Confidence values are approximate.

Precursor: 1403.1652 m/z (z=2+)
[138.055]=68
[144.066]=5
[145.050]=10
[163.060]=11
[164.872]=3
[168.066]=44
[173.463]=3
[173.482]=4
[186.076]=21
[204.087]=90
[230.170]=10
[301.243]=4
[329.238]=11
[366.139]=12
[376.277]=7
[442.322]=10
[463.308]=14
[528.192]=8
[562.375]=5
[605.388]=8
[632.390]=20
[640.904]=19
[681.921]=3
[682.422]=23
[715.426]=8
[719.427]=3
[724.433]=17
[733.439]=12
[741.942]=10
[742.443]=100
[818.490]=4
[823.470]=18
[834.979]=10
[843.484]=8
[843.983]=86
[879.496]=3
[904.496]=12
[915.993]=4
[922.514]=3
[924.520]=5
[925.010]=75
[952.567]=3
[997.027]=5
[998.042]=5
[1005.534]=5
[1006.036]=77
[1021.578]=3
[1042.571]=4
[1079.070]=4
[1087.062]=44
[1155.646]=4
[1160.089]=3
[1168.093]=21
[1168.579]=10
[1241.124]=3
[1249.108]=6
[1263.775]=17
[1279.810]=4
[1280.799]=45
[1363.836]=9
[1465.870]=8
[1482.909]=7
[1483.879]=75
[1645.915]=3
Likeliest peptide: [TMT6plex]-VLYNVSK[TMT6plex] carrying about 1525 Da of N-glycan of unsettled composition (90%)
Matched peaks: HexNAc fragment oxonium = 138.06, HexNAc fragment oxonium = 144.07, HexNAc-2H2O oxonium = 168.07, HexNAc-H2O oxonium = 186.08, HexNAc oxonium = 204.09, tag ion = 230.17, a1 = 301.24, b1 = 329.24, HexHexNAc oxonium = 366.14, y1 = 376.28, b2 = 442.32, y2 = 463.31, Hex2HexNAc oxonium = 528.19, y3 = 562.38, b3 = 605.39, Y0 2+ = 640.90, b4 = 719.43, Y1 2+ = 742.44, b5 = 818.49, Y2 2+ = 843.98, Y3 2+ = 925.01, y6 = 952.57, Y4 2+ = 1006.04, Y5 2+ = 1087.06, Y0 = 1280.80, Y1 = 1483.88

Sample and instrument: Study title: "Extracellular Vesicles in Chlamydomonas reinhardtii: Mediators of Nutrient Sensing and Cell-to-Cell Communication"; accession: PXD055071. Sample source (organism): Chlamydomonas reinhardtii. Enzymatic digestion was performed using trypsin. The peptide ions were fragmented by HCD; the mass spectrometer was Orbitrap Fusion.